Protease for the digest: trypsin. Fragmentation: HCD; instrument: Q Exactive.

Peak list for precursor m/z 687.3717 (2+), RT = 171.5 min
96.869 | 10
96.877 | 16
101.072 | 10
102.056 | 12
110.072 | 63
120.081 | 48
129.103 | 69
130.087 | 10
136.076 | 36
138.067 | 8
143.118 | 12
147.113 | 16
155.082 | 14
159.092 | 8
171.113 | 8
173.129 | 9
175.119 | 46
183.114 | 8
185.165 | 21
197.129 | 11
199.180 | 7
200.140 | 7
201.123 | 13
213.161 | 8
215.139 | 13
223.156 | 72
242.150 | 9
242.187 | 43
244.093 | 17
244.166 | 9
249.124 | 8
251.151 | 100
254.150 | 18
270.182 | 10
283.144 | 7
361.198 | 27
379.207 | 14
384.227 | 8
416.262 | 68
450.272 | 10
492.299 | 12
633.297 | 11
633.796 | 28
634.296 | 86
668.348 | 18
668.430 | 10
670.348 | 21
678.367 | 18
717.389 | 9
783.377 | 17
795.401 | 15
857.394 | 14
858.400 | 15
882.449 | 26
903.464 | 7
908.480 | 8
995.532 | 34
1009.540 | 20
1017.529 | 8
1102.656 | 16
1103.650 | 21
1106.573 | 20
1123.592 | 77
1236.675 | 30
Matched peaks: 175.12 [y1 +R]; 668.35 [y5]; 783.38 [y6 +D]; 882.45 [y7 +V]; 995.53 [y8 +L]; 1123.59 [y9 +Q]; 1236.68 [y10 +L]; 251.15 [b2 +HL]; 379.21 [b3 +Q]; 492.30 [b4 +L]; 1106.57 [y9-NH3]; 361.20 [b3-H2O]; 223.16 [a2]; 678.37 [precursor-H2O(2+)]; 185.17 [int(LV-CO)]; 213.16 [int(LV)]; 242.15 [int(LQ)]; 244.09 [int(DQ)]; 101.07 [Q immonium]; 110.07 [H immonium]; 120.08 [F immonium]
Leading candidate: HLQLVDQFFAR (0.99)
Formula: C64H96N18O16
Share of listed intensity explained: 48%
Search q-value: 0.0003
Precursor neutral mass: 1372.729 Da
Order not shown by the fragments: Q7-A10